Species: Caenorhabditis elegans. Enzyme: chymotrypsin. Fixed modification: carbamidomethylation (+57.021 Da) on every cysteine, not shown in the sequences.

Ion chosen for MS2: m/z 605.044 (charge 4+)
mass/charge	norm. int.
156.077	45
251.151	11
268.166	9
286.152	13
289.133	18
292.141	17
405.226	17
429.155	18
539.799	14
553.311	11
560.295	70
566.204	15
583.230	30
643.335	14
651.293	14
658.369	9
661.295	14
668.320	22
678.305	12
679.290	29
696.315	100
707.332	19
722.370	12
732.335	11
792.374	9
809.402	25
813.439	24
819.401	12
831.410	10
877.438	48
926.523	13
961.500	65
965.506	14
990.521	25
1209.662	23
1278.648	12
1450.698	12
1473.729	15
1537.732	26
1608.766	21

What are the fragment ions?
ion	m/z
y1	156.077
y2-H2O	251.151
internal-PGI	268.166
internal-CK	289.133
internal-PGH	292.141
internal-PGHI	405.226
b4	429.155
y5	560.295
b6-NH3	566.204
b6	583.230
y6-CH4SO	643.335
a7	668.320
b7-H2O	678.305
b7-NH3	679.290
b7	696.315
y6	707.332
b8-NH3	792.374
b8	809.402
y8-CH4SO	813.439
y8	877.438
y9-CH4SO	926.523
y9	990.521
y11	1278.648
y13	1450.698
y14-CH4SO	1473.729
y14	1537.732
y15	1608.766

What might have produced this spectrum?
GPNCPGIIASGDCKIGIM(+15.99)PGHIH
Confidence: firm, 99%